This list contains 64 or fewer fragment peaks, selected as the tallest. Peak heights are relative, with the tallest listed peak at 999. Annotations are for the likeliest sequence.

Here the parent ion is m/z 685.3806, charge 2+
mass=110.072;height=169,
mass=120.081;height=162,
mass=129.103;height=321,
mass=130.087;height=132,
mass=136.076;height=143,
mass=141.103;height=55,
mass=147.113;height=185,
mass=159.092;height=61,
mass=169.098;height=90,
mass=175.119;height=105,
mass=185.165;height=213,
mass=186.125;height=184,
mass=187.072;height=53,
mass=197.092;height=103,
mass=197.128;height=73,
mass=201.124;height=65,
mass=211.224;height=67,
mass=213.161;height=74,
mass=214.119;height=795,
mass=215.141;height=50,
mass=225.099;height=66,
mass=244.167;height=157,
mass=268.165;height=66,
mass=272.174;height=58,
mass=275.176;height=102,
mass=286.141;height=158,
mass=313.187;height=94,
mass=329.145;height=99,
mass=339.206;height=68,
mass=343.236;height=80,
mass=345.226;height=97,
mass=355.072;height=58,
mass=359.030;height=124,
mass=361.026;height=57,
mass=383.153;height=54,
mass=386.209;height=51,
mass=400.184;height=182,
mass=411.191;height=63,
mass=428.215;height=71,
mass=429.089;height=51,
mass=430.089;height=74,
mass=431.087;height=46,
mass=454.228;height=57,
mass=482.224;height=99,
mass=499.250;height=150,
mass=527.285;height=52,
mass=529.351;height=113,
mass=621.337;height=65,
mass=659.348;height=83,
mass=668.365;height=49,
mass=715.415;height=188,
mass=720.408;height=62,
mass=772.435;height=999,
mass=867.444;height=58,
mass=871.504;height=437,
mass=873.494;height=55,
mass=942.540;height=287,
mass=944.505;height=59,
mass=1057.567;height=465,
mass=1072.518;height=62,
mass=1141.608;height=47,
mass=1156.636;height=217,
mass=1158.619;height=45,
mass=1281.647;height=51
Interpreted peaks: 345.226 is y3 | 529.351 is y5 | 715.415 is y7 | 772.435 is y8 | 871.504 is y9 | 942.540 is y10 | 1057.567 is y11 | 1156.636 is y12 | 214.119 is b2 | 313.187 is b3 | 428.215 is b4 | 499.250 is b5 | 197.092 is b2-NH3 | 411.191 is b4-NH3 | 482.224 is b5-NH3 | 186.125 is a2 | 187.072 is int DA | 286.141 is int VDA | 329.145 is int NVD | 400.184 is int NVDA
Best hit: VNVDAVGGEALGRL - 99%
Mods: none; Molecular formula: C58H100N18O20; Precursor mass error: +7.7 ppm; Cleavage: one end was not made by the enzyme

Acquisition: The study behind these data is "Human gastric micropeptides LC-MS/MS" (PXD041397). This one is from Homo sapiens. Noncanonical micropeptides were sought in human gastric tissues and cell lines using ultrafiltration-based LC-MS/MS. Normal and gastric cancer tissues, plus cell lines, were fractionated by molecular weight cutoff. The enzyme used for digestion was trypsin. The data come from Orbitrap Fusion Lumos.